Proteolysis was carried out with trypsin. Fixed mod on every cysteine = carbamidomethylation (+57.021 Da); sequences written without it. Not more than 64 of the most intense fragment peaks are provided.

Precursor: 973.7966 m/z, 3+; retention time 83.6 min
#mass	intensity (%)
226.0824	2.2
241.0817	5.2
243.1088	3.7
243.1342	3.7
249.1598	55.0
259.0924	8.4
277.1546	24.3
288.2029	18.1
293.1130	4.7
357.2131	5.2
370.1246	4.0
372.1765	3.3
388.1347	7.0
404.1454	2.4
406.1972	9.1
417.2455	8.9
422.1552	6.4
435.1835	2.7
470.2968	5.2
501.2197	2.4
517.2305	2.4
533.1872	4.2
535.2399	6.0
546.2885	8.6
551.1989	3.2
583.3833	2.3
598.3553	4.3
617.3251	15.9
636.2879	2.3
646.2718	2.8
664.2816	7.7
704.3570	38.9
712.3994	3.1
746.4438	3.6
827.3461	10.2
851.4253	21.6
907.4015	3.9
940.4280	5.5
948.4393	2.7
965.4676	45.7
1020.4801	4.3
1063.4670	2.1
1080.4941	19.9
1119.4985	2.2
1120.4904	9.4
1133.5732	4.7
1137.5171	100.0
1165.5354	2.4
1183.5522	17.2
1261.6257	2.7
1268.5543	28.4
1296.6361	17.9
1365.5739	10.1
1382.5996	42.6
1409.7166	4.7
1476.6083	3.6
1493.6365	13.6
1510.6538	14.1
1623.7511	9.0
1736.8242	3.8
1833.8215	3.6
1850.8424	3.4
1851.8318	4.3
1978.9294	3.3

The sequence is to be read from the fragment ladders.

Precursor neutral mass is 2918.368 Da (m/z 973.7966, charge state 3+).

Series: y; read from: C-terminus; start: water plus a proton (19.018):
y2 288.2029: +269.1851 = tentatively L/I + R, order unknown
y3 417.2455: +129.0426 = E
y4 546.2885: +129.0430 = E
y5 617.3251: +71.0366 = A
y6 704.3570: +87.0319 = S
y7 851.4253: +147.0683 = F
y8 965.4676: +114.0423 = N
y9 1080.4941: +115.0265 = D
y10 1137.5171: +57.0230 = G
y11 1268.5543: +131.0372 = M
y12 1382.5996: +114.0453 = N
y13 1510.6538: +128.0542 = Q
y14 1623.7511: +113.0973 = L/I
y15 1736.8242: +113.0731 = L/I
Delta (MH+ - last y): 1182.55 = a stretch that the mass alone does not identify

The b ions, taken from the N-terminus, build up from a proton (1.007):
b2 277.1546: +276.1473 = tentatively L/I + Y, order unknown
b3 406.1972: +129.0426 = E
b4 535.2399: +129.0427 = E
b5 664.2816: +129.0417 = E
b6 827.3461: +163.0645 = Y
b7 940.4280: +113.0819 = L/I
b9 1183.5522: +243.1242 = tentatively D + K, or R + S, order unknown
b10 1296.6361: +113.0839 = L/I
b11 1409.7166: +113.0805 = L/I

Together the steps give <276.1473>EEEYL<243.1242>LLQNMGDNFSAEE<269.1851>, with each open stretch written as its mass. Any L could be I.

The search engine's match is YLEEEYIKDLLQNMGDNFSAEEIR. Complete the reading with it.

276.1473 Da is YL, whose residues add up to 276.147.
243.1242 Da is KD, whose residues add up to 243.122.
269.1851 Da is IR, whose residues add up to 269.185.
Total: 2918.364 Da calculated, 2918.368 Da from the precursor.

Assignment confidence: confident
Fragment annotation:
288.2029 → y2
417.2455 → y3
546.2885 → y4
617.3251 → y5
704.3570 → y6
851.4253 → y7
965.4676 → y8
1080.4941 → y9
1137.5171 → y10
1268.5543 → y11
1382.5996 → y12
1510.6538 → y13
1623.7511 → y14
1736.8242 → y15
277.1546 → b2
406.1972 → b3
535.2399 → b4
664.2816 → b5
827.3461 → b6
940.4280 → b7
1183.5522 → b9
1296.6361 → b10
1409.7166 → b11
948.4393 → y8-NH3
1063.4670 → y9-NH3
1119.4985 → y10-H2O
1120.4904 → y10-NH3
1365.5739 → y12-NH3
1493.6365 → y13-NH3
517.2305 → b4-H2O
646.2718 → b5-H2O
1165.5354 → b9-H2O
249.1598 → a2
636.2879 → a5
241.0817 → int EE-H2O
243.1088 → int QN
243.1342 → int LE
259.0924 → int EE
293.1130 → int EY
357.2131 → int IKD
370.1246 → int EEE-H2O
372.1765 → int LEE
388.1347 → int EEE
404.1454 → int EEY-H2O
422.1552 → int EEY
470.2968 → int IKDL
501.2197 → int LEEE
551.1989 → int EEEY